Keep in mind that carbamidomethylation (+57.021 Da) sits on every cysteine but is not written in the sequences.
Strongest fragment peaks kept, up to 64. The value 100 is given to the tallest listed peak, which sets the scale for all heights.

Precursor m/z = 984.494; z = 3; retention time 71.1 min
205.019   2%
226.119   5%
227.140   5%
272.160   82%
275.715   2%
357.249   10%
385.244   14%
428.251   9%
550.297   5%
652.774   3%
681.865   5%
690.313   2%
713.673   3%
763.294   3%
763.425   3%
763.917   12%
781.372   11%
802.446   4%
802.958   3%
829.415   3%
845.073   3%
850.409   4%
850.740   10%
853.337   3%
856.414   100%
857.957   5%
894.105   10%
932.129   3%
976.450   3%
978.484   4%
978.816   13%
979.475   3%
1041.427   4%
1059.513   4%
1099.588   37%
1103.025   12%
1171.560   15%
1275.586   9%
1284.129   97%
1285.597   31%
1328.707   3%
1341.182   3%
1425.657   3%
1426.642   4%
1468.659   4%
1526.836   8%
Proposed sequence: SALIPQHSAGCDSTPTTKPQWSLELAR
Confidence: good
Modified residues: only the fixed ones
Calculated monoisotopic mass: 2950.4607 Da
Matched intensity: 42%
Order not fixed by the main ion series: S1-L3, P5-Q6, A9-D12, S13-T14, P15-K18, P19-R27
Peak assignments:
  272.160 b3
  1099.588 y9
  1171.560 y21^2
  385.244 b4
  978.816 prec-NH3^3
  1103.025 y20^2
  763.917 y13^2
  894.105 y24^3
  357.249 a4
  428.251 PTTK internal
  1526.836 y13
  857.957 y15^2
  550.297 y9^2
  226.119 PQ internal
  1059.513 y19^2
  978.484 prec-H2O^3

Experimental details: The sample was prepared from Homo sapiens. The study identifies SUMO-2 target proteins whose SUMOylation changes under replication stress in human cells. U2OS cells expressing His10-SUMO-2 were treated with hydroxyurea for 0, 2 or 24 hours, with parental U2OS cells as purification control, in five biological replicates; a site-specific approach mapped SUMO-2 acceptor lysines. The sample: strain: U2OS; treatment: hydroxyurea; time: 2 h; extract: His10-SUMO-2 conjugate purification (denaturing). Digested with trypsin. Peptide fragmentation: HCD.